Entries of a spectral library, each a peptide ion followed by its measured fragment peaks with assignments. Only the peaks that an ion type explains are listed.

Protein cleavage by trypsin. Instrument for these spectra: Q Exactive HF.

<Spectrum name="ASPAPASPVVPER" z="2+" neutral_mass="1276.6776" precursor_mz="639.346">
<mz_array>159.077 175.119 238.119 240.135 256.129 401.213 696.406 783.437 854.477 951.527 1022.563</mz_array>
<intensity_array>180 482 385 388 823 315 719 403 266 999 154</intensity_array>
<label>"b(2)" "y(1)" "b(3)-H2O" "int. APA" "b(3)" "y(3)" "y(6)" "y(7)" "y(8)" "y(9)" "y(10)"</label>
</Spectrum>
Confidence: 99%

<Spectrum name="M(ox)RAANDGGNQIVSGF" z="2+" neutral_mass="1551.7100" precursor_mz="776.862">
<mz_array>120.081 166.086 223.108 226.119 244.129 310.140 443.185 446.215 452.189 516.217 560.267 611.286 675.288 732.311 789.327 903.365 1003.444 1031.435</mz_array>
<intensity_array>999 726 470 401 203 296 141 176 265 556 148 221 329 195 313 210 161 682</intensity_array>
<label>"immonium F" "y(1)" "y(2)" "int. VSG-H2O" "int. VSG" "y(3)" "b(9)-H2O++" "b(4)" "b(9)++" "b(10)++" "b(5)" "b(6)-CH4SO" "b(6)" "b(7)" "b(8)" "b(9)" "a(10)" "b(10)"</label>
</Spectrum>
Confidence: 99%